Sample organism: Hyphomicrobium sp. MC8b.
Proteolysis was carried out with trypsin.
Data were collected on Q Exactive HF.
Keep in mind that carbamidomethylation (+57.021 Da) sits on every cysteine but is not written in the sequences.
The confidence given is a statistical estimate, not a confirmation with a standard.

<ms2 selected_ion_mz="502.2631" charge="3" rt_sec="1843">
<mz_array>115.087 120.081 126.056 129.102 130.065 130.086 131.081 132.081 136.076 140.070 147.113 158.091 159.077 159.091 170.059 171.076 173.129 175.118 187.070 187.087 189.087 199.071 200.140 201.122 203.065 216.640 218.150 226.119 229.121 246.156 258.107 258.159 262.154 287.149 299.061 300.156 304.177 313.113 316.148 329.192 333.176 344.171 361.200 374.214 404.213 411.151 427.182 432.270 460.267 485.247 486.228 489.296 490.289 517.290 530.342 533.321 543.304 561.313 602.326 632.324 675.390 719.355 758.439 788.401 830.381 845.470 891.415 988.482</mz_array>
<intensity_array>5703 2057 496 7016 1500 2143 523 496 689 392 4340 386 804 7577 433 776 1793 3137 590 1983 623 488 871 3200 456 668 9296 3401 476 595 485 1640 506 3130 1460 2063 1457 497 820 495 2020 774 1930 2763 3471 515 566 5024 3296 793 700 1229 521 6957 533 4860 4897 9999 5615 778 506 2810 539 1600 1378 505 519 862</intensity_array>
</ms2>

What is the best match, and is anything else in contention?
FRGVTPQSDIADAK (confidence 0.99)

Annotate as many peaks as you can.
y1 +K (147.113); y2 +A (218.150); y3 +D (333.176); y4 +A (404.213); y6 +DI (632.324); y7 +S (719.355); b2 +FR (304.177); b3 +G (361.200); b4 +V (460.267); b5 +T (561.313); b9 (988.482); y1-H2O (129.102); y1-NH3 (130.086); y2-H2O (200.140); y2-NH3 (201.122); y3-NH3 (316.148); y8-NH3 (830.381); b2-NH3 (287.149); b3-NH3 (344.171); b5-H2O (543.304); b9-NH3 2+ (486.228); a4 (432.270); a5 (533.321); internal-AD-CO (159.077); internal-AD (187.070); internal-SD (203.065); internal-PQ (226.119); internal-ADA (258.107); internal-DIA (300.156); imm F (120.081)

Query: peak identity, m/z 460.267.
That's b4 at m/z 460.267, in other words the first 4 residues (FRGV), charge 1+.